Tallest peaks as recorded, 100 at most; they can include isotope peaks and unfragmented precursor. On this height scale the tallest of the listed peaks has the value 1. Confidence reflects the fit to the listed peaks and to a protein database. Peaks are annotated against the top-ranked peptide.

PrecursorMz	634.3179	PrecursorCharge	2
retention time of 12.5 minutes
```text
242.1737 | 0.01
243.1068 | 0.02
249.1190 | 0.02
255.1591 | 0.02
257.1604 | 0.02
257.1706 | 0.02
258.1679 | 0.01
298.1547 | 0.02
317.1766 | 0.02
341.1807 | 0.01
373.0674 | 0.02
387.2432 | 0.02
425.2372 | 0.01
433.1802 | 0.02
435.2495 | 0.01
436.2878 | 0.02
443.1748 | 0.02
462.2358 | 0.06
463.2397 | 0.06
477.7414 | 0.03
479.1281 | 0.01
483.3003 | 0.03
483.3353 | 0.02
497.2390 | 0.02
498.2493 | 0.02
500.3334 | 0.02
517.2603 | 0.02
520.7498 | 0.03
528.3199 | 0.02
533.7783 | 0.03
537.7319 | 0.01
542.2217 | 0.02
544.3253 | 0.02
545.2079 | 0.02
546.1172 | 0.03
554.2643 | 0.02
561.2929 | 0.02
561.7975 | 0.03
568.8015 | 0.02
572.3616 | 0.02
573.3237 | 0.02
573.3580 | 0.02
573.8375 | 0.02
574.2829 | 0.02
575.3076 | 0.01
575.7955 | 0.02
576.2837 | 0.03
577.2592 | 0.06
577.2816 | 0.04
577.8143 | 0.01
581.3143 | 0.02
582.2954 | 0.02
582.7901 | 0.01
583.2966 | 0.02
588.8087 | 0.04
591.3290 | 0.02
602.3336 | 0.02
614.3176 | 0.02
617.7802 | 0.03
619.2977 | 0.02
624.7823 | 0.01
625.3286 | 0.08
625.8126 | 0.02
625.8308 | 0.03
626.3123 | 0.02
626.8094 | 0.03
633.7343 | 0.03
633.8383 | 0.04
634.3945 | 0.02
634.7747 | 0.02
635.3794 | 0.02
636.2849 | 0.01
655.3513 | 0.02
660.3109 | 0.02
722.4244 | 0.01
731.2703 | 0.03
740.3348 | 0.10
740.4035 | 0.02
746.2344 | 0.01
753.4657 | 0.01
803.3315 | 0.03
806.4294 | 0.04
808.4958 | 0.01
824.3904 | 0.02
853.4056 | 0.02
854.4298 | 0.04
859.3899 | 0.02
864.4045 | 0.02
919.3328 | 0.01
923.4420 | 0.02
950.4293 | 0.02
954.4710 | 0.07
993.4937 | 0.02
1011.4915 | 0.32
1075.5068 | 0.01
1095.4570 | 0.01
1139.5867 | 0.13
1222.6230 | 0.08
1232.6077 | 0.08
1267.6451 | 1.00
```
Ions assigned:
ion	m/z
b2+	257.1604
y4+	462.2358
y8++	477.7414
y9-H2O++	497.2390
b5+	528.3199
y10-H2O++	561.2929
y10-H2O++ isotope	561.7975
y5+	577.2592
precursor-H2O++	625.3286
precursor-NH3++	625.8126
precursor-H2O++ isotope	625.8308
precursor-NH3++ isotope	626.3123
y6+	740.3348
y7+	853.4056
y8+	954.4710
y9-H2O+	993.4937
y9+	1011.4915
b10-H2O+	1075.5068
y10+	1139.5867
precursor+	1267.6451
Call: [Carbamidomethyl]-AKGTLYDGETR (65%); AK[Carbamidomethyl]GTLYDGETR (15%)

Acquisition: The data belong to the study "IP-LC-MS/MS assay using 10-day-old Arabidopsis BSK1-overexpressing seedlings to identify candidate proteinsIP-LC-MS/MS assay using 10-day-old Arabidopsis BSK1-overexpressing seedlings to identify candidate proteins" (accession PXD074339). Sample source (organism): Arabidopsis thaliana. Recorded for this sample: material: seedlings; time: 10 days; extract: anti-GFP immunoprecipitation. The peptides result from digestion with trypsin. These are CID spectra acquired on timsTOF Pro.